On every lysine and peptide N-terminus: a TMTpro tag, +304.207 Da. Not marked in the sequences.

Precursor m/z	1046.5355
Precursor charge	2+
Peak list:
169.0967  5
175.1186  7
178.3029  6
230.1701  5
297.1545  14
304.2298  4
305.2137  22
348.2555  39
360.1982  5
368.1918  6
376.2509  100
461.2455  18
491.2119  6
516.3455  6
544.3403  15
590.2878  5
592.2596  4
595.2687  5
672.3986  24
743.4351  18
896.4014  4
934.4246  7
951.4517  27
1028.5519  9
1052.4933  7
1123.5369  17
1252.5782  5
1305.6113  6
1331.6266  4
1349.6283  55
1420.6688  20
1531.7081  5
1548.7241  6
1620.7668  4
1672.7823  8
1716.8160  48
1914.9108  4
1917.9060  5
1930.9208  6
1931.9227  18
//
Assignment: APAQAPEATPTYETGQR
Match probability: 99%
Molecular formula: C84[13C]7H143N23[15N]2O31; Calculated monoisotopic mass: 2091.0557 Da; Precursor error: +0.3 ppm; Intensity explained: 86%; Backbone bonds with an ion: 12 of 16; Precursor neutral mass: 2091.056 Da; Stretches of unproven order: P2-A3, P10-Y12, G15-Q16
Fragment assignments: 376.2509 is b1; 1349.6283 is y12; 1716.8160 is y16; 348.2555 is a1; 951.4517 is y8; 672.3986 is b4; 305.2137 is cleaved tag; 1420.6688 is y13; 461.2455 is y4; 743.4351 is b5; 1123.5369 is y10; 544.3403 is b3; 297.1545 is int. PAQ; 1052.4933 is y9; 934.4246 is y8-NH3; 175.1186 is y1; 516.3455 is a3; 491.2119 is int. PTYE; 368.1918 is int. PAQA; 1548.7241 is y14; 1531.7081 is y14-NH3; 590.2878 is y5; 1252.5782 is y11; 169.0967 is int. PA; 360.1982 is y3; 1331.6266 is y12-H2O; 592.2596 is int. PTYET

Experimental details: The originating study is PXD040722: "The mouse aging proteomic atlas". Biological source: Mus musculus. Recorded for this sample: strain: C57BL/6J; genotype: wild type; mixed in run: ages 6, 15, 24 and 30 months. Proteolysis was carried out with trypsin. MS/MS acquired on Orbitrap Fusion Lumos.